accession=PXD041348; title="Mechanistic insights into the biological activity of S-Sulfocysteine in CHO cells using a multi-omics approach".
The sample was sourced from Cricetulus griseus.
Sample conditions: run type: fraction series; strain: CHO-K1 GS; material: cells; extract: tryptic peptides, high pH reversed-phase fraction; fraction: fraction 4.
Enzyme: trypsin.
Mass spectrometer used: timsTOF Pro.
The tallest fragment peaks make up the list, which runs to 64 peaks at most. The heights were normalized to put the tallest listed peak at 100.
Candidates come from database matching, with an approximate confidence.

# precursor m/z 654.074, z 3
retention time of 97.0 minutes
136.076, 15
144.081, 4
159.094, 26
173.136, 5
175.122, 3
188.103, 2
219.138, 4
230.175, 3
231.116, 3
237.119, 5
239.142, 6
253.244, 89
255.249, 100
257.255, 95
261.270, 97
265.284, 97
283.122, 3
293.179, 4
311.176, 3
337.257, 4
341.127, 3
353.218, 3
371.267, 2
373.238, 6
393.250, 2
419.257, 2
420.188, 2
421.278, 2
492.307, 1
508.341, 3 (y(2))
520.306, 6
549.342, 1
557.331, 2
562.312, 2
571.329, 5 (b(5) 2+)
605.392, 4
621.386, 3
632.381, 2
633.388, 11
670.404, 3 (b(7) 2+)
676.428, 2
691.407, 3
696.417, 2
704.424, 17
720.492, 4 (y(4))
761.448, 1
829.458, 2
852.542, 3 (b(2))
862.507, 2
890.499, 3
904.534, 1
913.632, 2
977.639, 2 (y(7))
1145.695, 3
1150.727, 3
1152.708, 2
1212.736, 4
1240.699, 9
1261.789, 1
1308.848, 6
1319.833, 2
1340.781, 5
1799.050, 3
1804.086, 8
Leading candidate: [TMTpro]-K[TMTpro]DMGTVVLGK[TMTpro]
Certainty: more likely than not
Neutral mass: 1959.200 Da